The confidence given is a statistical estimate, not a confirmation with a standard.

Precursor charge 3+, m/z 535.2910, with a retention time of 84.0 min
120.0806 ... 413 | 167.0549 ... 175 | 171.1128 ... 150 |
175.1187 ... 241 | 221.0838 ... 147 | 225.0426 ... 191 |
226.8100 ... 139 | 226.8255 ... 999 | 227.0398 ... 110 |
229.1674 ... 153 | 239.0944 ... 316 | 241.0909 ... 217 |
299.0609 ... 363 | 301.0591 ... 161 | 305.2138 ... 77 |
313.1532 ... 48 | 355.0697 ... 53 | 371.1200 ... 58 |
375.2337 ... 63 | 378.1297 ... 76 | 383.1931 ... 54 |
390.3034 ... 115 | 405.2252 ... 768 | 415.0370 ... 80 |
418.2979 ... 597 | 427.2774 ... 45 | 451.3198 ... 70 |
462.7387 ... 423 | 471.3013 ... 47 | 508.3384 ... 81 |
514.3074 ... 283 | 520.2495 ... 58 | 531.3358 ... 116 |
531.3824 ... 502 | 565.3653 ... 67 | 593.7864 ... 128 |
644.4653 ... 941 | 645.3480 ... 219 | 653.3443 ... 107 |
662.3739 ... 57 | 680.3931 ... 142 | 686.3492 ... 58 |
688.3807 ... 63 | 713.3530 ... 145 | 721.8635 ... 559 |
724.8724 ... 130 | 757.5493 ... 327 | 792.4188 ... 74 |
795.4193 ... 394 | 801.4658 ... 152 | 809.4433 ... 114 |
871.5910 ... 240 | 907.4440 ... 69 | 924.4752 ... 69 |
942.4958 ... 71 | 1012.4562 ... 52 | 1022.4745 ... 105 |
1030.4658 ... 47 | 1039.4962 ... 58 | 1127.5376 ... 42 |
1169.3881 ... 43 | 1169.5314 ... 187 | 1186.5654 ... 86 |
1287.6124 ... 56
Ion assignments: 120.0806 imm. F | 175.1187 y1 | 305.2138 intact tag | 378.1297 internal FDD | 390.3034 a1 | 405.2252 y6 2+ | 418.2979 b1 | 427.2774 y3-NH3 | 462.7387 y7 2+ | 514.3074 y4-NH3 | 520.2495 y8 2+ | 531.3358 y4 | 565.3653 b2 | 593.7864 y9 2+ | 645.3480 y5-NH3 | 662.3739 y5 | 680.3931 b3 | 792.4188 y6-NH3 | 795.4193 b4 | 809.4433 y6 | 907.4440 y7-NH3 | 924.4752 y7 | 942.4958 b5 | 1022.4745 y8-NH3 | 1039.4962 y8 | 1169.5314 y9-NH3 | 1186.5654 y9
Matches:
1. (tmtpro)-IFDDFMSLRR - confident
Modified residues: a TMTpro tag on the N-terminus
Formula: C66[13C]7H115N17[15N]2O19S
Calculated monoisotopic mass: 1602.8513 Da
Mass error: -0.1 ppm
Intensity explained: 41%
Bonds covered: 7 of 9
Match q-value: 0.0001
Residues whose order the peaks leave open: S7-R9

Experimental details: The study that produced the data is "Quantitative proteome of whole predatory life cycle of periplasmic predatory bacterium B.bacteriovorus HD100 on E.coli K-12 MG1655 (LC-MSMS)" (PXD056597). The sample material stems from Bdellovibrio bacteriovorus HD100. Sample conditions: strain: HD100 and K-12 MG1655; material: cell pellet; genotype: wild type; medium: Ca/HEPES buffer. The protease used was trypsin. Run on Orbitrap Fusion Lumos.